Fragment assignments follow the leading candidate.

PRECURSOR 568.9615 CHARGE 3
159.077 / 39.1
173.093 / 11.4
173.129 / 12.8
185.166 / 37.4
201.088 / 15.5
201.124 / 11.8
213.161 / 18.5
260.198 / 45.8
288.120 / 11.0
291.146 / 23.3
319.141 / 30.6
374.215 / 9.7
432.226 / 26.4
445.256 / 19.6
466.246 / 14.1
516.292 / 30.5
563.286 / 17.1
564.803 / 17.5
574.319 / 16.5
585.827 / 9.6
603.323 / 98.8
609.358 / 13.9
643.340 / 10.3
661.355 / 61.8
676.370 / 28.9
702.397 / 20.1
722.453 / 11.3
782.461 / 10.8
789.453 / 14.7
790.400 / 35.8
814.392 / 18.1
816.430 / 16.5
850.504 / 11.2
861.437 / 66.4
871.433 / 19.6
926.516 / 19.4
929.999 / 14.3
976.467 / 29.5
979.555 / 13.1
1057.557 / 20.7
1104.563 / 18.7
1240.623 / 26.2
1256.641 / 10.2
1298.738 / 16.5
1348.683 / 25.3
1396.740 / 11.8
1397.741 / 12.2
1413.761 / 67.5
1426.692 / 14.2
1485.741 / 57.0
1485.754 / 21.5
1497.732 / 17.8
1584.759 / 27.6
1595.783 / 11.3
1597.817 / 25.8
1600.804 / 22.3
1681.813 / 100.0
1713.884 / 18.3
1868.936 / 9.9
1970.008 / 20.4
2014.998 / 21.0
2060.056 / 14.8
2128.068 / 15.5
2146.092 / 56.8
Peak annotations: 291.15 is a2 | 319.14 is b2 | 374.22 is y3 | 432.23 is b3 | 445.26 is y4 | 516.29 is y5 | 563.29 is p-17^3+ | 603.32 is y6 | 702.40 is y7 | 816.43 is y8 | 871.43 is b7-18 | 1256.64 is y12-17
Sequence: [Carbamidomethyl]-NFILDQTNVSAAAQR (0.70) or anything else (0.30)
Neutral mass: 1703.863 Da

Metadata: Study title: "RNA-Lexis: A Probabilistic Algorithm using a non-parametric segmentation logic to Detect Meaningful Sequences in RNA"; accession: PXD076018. The biological material was derived from Homo sapiens. The enzyme used for digestion was trypsin. What were the spectra measured on? Orbitrap Exploris 480. Fragments with a clear isotope pattern were recalculated as singly charged ions.